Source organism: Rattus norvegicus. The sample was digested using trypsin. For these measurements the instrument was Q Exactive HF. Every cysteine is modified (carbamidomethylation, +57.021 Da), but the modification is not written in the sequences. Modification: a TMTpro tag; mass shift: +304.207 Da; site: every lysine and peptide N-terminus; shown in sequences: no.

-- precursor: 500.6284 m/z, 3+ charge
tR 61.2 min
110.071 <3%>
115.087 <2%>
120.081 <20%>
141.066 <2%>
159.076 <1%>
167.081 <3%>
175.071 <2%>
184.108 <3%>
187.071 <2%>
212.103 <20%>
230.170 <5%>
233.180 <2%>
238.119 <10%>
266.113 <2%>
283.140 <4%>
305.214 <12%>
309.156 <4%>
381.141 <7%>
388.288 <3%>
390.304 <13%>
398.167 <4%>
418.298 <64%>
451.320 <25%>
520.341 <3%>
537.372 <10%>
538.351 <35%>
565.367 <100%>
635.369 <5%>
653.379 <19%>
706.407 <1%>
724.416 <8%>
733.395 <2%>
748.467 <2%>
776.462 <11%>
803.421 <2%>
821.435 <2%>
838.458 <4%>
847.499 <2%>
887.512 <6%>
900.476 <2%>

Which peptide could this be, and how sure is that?
LFPNADSK
Certainty: 99%
Other contenders: none

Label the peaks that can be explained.
565.367: b2
418.298: b1
538.351: y2
451.320: y1
212.103: int(PN)
120.081: imm(F)
653.379: y3
390.304: a1
305.214: tag ion
776.462: b4
537.372: a2
724.416: y4
635.369: y3-H2O
398.167: int(PNAD)
283.140: int(PNA)
838.458: y5
184.108: int(PN-CO)
520.341: y2-H2O
748.467: a4
821.435: y5-NH3
847.499: b5
187.071: int(AD)
159.076: int(AD-CO)
706.407: y4-H2O

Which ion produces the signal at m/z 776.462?
m/z 776.462 = b4; the first 4 residues (LFPN), charge 1+.